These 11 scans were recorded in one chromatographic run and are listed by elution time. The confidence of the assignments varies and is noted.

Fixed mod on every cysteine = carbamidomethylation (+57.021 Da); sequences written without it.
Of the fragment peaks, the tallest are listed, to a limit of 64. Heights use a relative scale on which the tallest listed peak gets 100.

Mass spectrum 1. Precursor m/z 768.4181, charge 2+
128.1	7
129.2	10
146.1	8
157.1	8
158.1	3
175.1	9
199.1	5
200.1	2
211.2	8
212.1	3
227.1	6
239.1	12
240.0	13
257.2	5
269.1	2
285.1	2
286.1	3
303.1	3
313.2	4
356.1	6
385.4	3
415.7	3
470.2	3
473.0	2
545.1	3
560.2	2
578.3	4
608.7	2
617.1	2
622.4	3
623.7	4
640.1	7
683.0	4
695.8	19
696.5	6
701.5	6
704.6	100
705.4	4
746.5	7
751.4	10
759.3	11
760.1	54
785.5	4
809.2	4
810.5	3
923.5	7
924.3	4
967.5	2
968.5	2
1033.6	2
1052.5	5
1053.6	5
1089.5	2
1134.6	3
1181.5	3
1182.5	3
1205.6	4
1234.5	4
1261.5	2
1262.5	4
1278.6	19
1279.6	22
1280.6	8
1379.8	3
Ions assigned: no ion series assigned
Sequences that fit: no reliable match

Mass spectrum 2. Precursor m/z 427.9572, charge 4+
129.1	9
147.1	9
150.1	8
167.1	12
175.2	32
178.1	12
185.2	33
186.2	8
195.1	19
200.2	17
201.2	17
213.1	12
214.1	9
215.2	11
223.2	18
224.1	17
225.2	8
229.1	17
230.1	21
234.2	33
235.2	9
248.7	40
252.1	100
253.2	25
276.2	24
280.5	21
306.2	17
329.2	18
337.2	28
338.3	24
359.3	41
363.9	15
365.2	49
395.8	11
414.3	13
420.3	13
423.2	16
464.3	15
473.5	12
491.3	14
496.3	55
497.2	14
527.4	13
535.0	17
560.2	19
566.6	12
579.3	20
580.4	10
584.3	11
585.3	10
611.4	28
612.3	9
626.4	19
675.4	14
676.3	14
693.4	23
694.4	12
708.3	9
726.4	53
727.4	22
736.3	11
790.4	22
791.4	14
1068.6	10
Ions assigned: 175.2 y1, 276.2 y2, 423.2 y3, 560.2 y4, 675.4 y5, 790.4 y6, 395.8 y6++, 365.2 b4, 200.2 a3, 337.2 a4, 791.4 y6 isotope
Sequences that fit:
1. IGGHLVDNIDDHM(ox)TR (confidence 99%)

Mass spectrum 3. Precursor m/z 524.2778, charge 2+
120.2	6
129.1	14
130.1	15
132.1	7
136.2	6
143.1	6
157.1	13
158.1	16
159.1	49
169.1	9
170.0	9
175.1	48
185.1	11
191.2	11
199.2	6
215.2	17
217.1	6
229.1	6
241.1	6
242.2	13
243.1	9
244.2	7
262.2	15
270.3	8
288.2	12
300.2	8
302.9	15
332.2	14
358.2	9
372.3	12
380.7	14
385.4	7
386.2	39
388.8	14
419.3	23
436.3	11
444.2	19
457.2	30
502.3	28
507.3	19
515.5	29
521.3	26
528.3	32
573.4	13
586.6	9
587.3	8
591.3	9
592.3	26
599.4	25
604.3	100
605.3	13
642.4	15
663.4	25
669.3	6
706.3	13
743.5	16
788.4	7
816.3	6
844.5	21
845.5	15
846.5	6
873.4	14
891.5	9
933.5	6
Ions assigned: 175.1 y1, 436.3 y4, 507.3 y5, 604.3 y6, 302.9 y6++, 288.2 b2, 444.2 b3, 669.3 b6, 816.3 b7, 873.4 b8, 157.1 y1-H2O, 158.1 y1-NH3, 215.2 y2-NH3, 419.3 y4-NH3, 587.3 y6-NH3, 743.5 y7-NH3, 270.3 b2-H2O, 788.4 a7, 515.5 precursor-H2O++, 120.2 immonium F, 605.3 y6 isotope
Sequences that fit:
1. WTRPAGFGR (confidence 99%)

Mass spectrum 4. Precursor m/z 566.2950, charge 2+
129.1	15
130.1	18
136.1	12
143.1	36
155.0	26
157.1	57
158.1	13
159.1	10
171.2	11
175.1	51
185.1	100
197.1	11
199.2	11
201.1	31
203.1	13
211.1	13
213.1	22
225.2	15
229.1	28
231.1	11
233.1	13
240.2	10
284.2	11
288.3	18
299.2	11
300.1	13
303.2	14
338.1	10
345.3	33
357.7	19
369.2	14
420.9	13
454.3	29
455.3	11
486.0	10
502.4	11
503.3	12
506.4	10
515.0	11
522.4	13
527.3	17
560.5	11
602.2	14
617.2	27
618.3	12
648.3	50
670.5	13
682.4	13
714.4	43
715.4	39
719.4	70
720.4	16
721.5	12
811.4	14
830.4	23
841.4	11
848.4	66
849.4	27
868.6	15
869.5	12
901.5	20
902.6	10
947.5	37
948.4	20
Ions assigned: 175.1 y1, 303.2 y3, 503.3 y5, 602.2 y6, 715.4 y7, 830.4 y8, 901.5 y9, 231.1 b2, 157.1 y1-H2O, 213.1 b2-H2O, 284.2 b3-H2O, 682.4 b7-H2O, 811.4 b8-H2O, 203.1 a2, 902.6 y9 isotope
Sequences that fit:
1. VMADLVAEGAR (confidence 95%)

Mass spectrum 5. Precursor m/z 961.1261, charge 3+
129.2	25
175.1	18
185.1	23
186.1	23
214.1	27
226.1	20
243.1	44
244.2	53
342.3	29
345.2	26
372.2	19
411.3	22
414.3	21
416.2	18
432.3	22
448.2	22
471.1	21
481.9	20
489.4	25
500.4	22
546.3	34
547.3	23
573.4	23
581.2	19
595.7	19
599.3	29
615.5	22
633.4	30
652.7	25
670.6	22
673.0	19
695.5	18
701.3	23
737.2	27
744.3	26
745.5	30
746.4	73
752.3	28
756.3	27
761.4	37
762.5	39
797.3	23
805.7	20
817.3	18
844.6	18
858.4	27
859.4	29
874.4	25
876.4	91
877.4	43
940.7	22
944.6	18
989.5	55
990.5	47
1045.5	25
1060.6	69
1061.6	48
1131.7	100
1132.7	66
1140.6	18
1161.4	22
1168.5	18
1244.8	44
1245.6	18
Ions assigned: 244.2 y2, 345.2 y3, 432.3 y4, 489.4 y5, 546.3 y6, 633.4 y7, 761.4 y8, 876.4 y9, 989.5 y10, 1131.7 y12, 1244.8 y13, 817.3 y17++, 214.1 b2, 342.3 b3, 745.5 b14++, 129.2 y1-H2O, 414.3 y4-H2O, 859.4 y9-NH3, 581.2 b5-NH3 or b10++, 1060.6 y11 or b20++, 877.4 y9 isotope, 1132.7 y12 isotope
Sequences that fit:
1. VNQQQADKM(ox)TSGQGFIAALDQSGGSTPK as its M+1 isotope (confidence 90%)

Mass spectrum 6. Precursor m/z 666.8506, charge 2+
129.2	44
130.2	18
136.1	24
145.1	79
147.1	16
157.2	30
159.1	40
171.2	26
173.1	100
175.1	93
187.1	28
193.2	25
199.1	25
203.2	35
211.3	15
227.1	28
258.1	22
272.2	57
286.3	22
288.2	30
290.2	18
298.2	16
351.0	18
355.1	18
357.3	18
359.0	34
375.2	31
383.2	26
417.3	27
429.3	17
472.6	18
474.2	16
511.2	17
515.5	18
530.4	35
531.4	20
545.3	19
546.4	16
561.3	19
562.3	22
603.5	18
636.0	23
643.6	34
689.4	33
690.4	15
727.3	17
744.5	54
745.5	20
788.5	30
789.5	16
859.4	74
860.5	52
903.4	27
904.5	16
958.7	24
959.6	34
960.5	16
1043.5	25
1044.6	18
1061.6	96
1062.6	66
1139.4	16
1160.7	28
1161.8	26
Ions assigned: 175.1 y1, 788.5 y6, 859.4 y7, 474.2 b4, 545.3 b5, 157.2 y1-H2O, 375.2 a3, 288.2 y2 or b2, 159.1 immonium W, 789.5 y6 isotope, 860.5 y7 isotope
Sequences that fit:
1. MRDAAAWSRIR (confidence 45%)
2. DALKCAEATVVR (confidence 5%)
3. something unlisted (confidence 50%)
More than one sequence is compatible with the scan.

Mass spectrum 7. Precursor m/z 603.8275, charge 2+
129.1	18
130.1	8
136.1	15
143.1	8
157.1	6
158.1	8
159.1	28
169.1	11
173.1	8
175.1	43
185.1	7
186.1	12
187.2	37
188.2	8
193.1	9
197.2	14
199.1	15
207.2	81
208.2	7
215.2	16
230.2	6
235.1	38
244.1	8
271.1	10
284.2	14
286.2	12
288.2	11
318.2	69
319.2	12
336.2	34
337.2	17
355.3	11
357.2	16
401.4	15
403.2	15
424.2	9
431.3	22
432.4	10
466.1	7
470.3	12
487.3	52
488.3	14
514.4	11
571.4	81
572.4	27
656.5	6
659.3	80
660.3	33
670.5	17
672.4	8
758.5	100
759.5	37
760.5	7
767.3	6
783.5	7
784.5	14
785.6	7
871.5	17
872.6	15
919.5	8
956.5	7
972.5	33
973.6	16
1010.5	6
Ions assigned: 175.1 y1, 288.2 y2, 403.2 y3, 284.2 b3, 355.3 b4, 919.5 b9, 157.1 y1-H2O, 158.1 y1-NH3, 271.1 y2-NH3, 466.1 b5-NH3, 199.1 a2, 136.1 immonium Y
Sequences that fit:
1. IIGAQYGTDLR (confidence 65%)
2. FVREARLCR (confidence 5%)
3. something unlisted (confidence 30%)
More than one sequence is compatible with the scan.

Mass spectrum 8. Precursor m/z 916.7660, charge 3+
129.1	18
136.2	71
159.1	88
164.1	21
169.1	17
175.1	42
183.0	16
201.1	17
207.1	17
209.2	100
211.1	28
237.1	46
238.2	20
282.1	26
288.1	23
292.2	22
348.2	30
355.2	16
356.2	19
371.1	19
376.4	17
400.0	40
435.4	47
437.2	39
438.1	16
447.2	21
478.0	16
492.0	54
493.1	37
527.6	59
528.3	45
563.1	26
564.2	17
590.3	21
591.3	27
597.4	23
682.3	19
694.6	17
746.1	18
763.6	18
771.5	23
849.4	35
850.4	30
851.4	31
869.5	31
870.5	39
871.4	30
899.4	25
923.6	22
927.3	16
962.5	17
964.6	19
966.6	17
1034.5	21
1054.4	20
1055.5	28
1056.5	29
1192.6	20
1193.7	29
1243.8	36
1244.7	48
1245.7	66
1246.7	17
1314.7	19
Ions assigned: 175.1 y1, 682.3 y6, 1055.5 y10, 528.3 y10++, 1192.6 y11, 771.5 y21+++, 237.1 b2, 437.2 b4, 899.4 b8, 348.2 b3-H2O, 209.2 a2, 136.2 immonium Y, 159.1 immonium W, 438.1 b4 isotope
Sequences that fit:
1. HVEAIDAYWVTAAEHGMNASTFTAR (confidence 40%)
2. something unlisted (confidence 60%)

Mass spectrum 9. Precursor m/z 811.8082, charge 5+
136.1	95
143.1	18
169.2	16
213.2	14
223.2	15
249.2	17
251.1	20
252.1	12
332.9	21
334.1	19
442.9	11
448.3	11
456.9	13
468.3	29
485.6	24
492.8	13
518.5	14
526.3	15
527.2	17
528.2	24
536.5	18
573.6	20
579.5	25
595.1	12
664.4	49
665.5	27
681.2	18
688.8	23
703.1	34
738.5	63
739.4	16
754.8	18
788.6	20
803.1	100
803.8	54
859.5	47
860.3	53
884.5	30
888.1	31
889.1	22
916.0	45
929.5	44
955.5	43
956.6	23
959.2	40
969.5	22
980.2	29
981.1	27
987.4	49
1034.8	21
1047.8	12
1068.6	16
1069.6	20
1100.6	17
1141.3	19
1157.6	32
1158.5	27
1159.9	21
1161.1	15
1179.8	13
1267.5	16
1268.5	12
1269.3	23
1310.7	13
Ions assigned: 468.3 y4, 664.4 y6, 332.9 y6++, 884.5 y8, 442.9 y8++, 955.5 y9, 1068.6 y10, 1310.7 y12, 929.5 y24+++, 527.2 b4, 987.4 b9, 1100.6 b10, 1157.6 b11, 579.5 b11++, 803.8 b21+++, 1269.3 b22++, 916.0 b24+++, 969.5 b9-H2O, 249.2 a2, 136.1 immonium Y, 665.5 y6 isotope, 956.6 y9 isotope, 1158.5 b11 isotope
Sequences that fit:
1. YLLHMGQSGIGLPDESYFRDEQHAEILAGYPVHIAK (confidence 90%)

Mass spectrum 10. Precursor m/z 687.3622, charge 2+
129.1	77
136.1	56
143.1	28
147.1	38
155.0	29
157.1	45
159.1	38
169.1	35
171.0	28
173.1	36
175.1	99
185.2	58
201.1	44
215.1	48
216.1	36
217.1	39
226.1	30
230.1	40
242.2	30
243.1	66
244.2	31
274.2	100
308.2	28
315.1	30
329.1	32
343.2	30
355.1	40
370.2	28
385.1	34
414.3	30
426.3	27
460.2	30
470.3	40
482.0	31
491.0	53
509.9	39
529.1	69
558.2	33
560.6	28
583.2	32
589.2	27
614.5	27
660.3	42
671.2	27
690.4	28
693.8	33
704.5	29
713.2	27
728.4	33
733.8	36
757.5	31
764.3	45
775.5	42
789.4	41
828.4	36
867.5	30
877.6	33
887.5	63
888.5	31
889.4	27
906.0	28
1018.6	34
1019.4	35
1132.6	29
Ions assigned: 175.1 y1, 470.3 b4, 828.4 b7, 157.1 y1-H2O, 169.1 b2-NH3
Sequences that fit:
1. NAQRAMRAAQTR (confidence 45%)
2. something unlisted (confidence 55%)

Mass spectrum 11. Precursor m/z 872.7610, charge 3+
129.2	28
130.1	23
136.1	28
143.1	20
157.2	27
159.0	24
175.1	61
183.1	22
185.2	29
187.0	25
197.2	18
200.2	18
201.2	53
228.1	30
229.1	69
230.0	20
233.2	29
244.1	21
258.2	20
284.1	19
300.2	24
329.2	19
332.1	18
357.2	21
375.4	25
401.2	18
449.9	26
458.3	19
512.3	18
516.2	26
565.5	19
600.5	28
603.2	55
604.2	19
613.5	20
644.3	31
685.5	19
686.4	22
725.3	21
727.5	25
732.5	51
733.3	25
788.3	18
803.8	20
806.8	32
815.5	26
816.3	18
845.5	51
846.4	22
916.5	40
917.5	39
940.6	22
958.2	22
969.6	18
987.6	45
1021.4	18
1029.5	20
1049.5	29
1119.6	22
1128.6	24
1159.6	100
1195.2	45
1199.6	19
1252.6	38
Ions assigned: no ion series assigned
Sequences that fit: no confident match

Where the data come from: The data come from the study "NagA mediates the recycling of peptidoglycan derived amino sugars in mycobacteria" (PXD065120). Species sampled: Mycolicibacterium smegmatis. The protease here was trypsin. Note that the instrument was Orbitrap Fusion. Fragment tolerance: 0.5 m/z.